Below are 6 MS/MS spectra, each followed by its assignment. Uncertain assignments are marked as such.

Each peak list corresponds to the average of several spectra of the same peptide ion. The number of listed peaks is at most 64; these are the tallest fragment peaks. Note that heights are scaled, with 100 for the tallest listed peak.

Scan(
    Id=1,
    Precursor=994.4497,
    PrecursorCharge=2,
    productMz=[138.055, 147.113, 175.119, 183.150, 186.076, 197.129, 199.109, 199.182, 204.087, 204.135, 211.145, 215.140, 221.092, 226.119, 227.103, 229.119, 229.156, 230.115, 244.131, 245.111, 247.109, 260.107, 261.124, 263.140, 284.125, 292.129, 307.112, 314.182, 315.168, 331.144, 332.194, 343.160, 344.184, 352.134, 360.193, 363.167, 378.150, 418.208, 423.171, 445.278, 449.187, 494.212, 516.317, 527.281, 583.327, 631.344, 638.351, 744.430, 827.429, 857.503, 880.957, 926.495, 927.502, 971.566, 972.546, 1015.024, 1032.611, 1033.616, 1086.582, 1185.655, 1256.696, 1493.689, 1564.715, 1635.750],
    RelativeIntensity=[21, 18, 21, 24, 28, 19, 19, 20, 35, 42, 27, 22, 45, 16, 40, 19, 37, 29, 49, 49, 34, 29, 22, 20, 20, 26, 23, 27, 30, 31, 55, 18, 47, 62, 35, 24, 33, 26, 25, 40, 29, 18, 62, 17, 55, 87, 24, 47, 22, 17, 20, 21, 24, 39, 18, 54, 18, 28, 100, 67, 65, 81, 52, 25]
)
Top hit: YGM(+15.99)AAC(+119.00)AVDNLIDALQGK
How sure: 0.98
Other candidates: nothing close
PTMs: oxidation on M3 and cysteinylation on C6
Taxon: Escherichia coli
Order not shown by the fragments: Y1-G2, M3-C6, N10-L11
Peak identities:
y1 147.113
y2 204.135
b2 221.092
y3-H2O 314.182
y3-NH3 315.168
y3 332.194
internal DNL 343.160
y4 445.278
y5 516.317
y6 631.344
y7 744.430
y9 971.566
y10 1086.582
y11 1185.655
y12 1256.696

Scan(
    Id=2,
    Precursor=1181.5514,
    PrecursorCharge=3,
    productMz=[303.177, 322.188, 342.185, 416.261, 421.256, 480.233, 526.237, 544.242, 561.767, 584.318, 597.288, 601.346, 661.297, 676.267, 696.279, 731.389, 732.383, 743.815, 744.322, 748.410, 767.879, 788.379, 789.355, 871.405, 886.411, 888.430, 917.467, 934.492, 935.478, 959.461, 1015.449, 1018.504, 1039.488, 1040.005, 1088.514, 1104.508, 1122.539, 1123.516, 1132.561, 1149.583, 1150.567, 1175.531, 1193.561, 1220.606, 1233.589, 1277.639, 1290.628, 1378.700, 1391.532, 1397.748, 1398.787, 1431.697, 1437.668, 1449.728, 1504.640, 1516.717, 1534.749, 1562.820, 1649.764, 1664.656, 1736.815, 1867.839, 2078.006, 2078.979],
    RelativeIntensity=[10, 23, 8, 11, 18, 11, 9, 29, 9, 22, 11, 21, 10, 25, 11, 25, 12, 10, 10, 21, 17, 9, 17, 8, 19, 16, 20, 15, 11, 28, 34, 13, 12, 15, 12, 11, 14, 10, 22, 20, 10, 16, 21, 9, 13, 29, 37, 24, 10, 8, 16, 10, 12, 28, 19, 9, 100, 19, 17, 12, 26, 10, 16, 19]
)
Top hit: (+100.02)-GM(+15.99)TQQQVAYALGTPLMSDPFGTNTWFYVFR
How sure: 0.98
Other candidates: nothing close
PTMs: succinylation on the N-terminus and oxidation on M2
Taxon: Escherichia coli
Order not shown by the fragments: G1-T13, P14-L15, F29-R30
Peak identities:
y2 322.188
internal PLM 342.185
y3 421.256
internal PLMSD 544.242
y4 584.318
y5 731.389
y5 13C 732.383
y12^2+ 767.879
y6 917.467
y7 1018.504
y17^2+ 1039.488
y17^2+ 13C 1040.005
y8 1132.561
precursor-H2O^3+ 1175.531
y9 1233.589
y10 1290.628
y11 1437.668
y12-H2O 1516.717
y12 1534.749
y13 1649.764
y14 1736.815
y15 1867.839
y17 2078.006
y17 13C 2078.979

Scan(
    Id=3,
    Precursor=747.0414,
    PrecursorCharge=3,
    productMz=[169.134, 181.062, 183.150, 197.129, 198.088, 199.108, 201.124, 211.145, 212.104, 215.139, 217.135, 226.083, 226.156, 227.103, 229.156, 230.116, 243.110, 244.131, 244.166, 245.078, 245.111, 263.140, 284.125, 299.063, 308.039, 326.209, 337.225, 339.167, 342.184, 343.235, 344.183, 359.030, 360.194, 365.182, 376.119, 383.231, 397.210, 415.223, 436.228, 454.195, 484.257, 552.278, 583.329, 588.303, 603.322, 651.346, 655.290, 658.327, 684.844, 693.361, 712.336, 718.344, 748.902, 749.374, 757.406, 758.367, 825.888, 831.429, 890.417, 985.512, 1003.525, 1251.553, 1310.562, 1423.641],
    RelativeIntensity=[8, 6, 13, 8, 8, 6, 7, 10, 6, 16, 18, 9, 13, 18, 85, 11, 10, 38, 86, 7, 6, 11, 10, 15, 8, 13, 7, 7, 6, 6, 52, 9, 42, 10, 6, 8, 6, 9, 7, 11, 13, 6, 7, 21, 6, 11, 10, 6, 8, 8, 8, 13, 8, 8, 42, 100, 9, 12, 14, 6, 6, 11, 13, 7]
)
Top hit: QNLDVVHTIC(+57.02)DLLDEMVPK
How sure: 0.90
Other candidates: nothing close
PTMs: carbamidomethylation on C10
Order not shown by the fragments: Q1-N2, L3-L12, E15-M16, P18-K19
Peak identities:
b2-NH3 226.083
y2-H2O 226.156
b2 243.110
y2 244.166
y3-NH3 326.209
b3-NH3 339.167
y3 343.235
internal DEM 376.119
b4-NH3 454.195
b5-H2O 552.278
y5 603.322
b6-H2O 651.346
y11-NH3^2+ 658.327
y6 718.344
y7 831.429
b9-NH3 1003.525

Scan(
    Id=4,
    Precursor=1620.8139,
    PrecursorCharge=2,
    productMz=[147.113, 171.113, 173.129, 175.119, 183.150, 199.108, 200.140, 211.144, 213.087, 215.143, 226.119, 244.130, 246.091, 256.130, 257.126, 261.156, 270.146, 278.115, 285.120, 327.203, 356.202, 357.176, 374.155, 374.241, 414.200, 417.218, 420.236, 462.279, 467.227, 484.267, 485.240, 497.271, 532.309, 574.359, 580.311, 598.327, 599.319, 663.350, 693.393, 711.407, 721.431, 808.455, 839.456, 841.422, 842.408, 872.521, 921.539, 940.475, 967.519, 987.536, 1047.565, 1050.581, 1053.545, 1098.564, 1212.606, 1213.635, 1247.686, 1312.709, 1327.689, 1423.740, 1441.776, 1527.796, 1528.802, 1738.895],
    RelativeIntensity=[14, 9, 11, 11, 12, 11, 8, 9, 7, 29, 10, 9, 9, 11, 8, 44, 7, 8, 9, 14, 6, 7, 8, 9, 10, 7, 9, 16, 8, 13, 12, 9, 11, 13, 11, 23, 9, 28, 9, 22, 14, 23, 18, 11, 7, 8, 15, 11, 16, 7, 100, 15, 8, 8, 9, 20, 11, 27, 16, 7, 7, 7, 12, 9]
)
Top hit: ATPASGALLQQM(+15.99)NQASQSLNYELSFISINK
How sure: 0.85
Other candidates: other 0.15
PTMs: oxidation on M12
Order not shown by the fragments: A1-P3, A4-G6, A7-Q17, S18-L19, I26-S27
Peak identities:
y1 147.113
y2-NH3 244.130
internal PAS 256.130
y2 261.156
b3 270.146
internal TPAS 357.176
y3 374.241
b6-H2O 467.227
b6 485.240
internal PASGAL 497.271
y5 574.359
y6 721.431
y7 808.455
y8 921.539
y9 1050.581
y10 1213.635
y11 1327.689
y12-NH3 1423.740
y13 1527.796
y13 13C 1528.802

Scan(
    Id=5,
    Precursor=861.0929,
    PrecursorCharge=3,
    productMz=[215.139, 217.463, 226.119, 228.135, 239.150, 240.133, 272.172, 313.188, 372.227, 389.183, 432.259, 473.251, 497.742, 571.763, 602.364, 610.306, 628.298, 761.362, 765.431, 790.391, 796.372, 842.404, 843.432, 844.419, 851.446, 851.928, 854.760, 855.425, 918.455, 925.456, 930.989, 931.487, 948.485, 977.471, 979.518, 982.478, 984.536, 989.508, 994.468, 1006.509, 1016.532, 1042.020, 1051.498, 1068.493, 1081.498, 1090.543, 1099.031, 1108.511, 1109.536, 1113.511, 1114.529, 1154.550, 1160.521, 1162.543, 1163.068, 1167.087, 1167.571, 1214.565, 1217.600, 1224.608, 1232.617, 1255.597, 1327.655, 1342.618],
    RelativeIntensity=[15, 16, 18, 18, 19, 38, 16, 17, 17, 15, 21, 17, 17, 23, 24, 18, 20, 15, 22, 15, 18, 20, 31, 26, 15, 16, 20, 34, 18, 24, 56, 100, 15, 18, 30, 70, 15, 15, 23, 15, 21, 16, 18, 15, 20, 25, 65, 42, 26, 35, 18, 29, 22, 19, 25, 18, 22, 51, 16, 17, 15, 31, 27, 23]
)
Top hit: QKQLLQ(+0.98)ELQESFGGPTGEHNSPR
How sure: 0.40
Other candidates: QKQLLQELQ(+0.98)ESFGGPTGEHNSPR 0.30; QKQ(+0.98)LLQELQESFGGPTGEHNSPR 0.25
Taxon: Escherichia coli
Peak identities (first sequence):
b2-H2O 239.150
b2-NH3 240.133
y2 272.172
y4 473.251
y9^2+ 497.742
y5 610.306
y12^2+ 628.298
y7 796.372
precursor-NH3^3+ 855.425
y9 994.468
y10 1051.498
y20^2+ 1099.031
y11 1108.511
y21-NH3^2+ 1154.550
y21^2+ 1163.068
y12 1255.597
y13 1342.618

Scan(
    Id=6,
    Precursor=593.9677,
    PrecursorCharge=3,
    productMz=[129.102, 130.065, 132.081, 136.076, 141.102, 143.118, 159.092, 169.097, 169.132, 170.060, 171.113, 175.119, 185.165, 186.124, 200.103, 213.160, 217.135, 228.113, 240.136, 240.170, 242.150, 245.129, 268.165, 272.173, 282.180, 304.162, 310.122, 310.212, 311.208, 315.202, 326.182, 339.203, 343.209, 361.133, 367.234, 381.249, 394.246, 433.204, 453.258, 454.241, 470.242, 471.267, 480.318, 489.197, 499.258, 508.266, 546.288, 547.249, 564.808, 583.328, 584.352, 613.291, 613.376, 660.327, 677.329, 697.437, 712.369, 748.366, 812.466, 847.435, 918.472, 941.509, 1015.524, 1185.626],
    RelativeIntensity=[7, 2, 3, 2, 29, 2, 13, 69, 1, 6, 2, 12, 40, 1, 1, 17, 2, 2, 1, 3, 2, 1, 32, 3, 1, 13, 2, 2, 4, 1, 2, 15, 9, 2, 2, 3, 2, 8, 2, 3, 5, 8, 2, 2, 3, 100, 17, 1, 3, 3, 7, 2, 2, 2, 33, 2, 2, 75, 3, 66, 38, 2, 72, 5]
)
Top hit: WC(+14.02)YKPFEDLIQPAR
How sure: 0.90
Other candidates: nothing close
PTMs: methylation on C2
Taxon: Escherichia coli
Order not shown by the fragments: W1-K4, P5-F6, P12-A13
Peak identities:
immonium Y 136.076
immonium W 159.092
y1 175.119
y3-NH3 326.182
y3 343.209
y4-H2O 453.258
y4-NH3 454.241
y4 471.267
y5 584.352
y6 697.437
y7 812.466
y8 941.509
y10 1185.626

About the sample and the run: Source species: Escherichia coli. Fragmentation mode: HCD.